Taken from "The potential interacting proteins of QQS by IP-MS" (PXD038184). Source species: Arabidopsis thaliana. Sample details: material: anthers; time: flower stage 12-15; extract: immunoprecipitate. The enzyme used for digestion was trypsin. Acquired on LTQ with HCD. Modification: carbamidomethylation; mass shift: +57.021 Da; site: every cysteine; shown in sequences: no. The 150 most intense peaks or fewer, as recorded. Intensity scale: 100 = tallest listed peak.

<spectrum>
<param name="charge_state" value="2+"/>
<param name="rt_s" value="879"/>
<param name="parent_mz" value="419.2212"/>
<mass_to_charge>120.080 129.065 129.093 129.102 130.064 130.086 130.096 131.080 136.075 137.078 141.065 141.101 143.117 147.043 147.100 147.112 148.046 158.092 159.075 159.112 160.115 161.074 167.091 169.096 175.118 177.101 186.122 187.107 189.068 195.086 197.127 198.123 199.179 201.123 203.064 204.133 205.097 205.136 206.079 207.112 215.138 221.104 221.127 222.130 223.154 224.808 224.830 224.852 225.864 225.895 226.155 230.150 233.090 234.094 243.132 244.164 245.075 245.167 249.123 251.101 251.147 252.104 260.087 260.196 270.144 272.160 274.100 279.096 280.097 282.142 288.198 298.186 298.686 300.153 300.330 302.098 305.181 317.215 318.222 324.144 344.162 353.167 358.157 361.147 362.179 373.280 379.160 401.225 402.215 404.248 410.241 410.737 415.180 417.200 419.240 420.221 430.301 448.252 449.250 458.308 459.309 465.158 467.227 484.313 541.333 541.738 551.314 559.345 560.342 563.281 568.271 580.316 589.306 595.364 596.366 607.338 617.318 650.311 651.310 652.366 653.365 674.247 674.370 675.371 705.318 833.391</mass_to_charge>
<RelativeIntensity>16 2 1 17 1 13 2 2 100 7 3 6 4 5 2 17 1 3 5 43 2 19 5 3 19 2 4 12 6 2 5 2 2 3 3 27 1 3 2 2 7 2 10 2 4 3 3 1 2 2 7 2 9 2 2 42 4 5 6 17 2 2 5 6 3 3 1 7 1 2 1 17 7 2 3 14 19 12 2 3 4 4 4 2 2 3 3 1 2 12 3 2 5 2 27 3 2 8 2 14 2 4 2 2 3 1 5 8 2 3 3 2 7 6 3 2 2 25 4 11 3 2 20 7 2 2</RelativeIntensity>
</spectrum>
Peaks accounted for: y1-H2O = 129.102, y1-NH3 = 130.086, Imm-Y = 136.075, Imm-Y+i = 137.078, y1 = 147.112, y2-H2O = 186.122, y2-NH3 = 187.107, y2 = 204.133, y2+i = 205.136, a2 = 251.101, a2+i = 252.104, b2 = 279.096, b2+i = 280.097, y3 = 317.215, int(DEI) = 358.157, y4 = 430.301, y5-H2O = 541.333, y5 = 559.345, y6 = 674.370, y6+i = 675.371
Interpretation: YDEILGK
Est. probability: 99%
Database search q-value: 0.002; Precursor neutral mass: 836.428 Da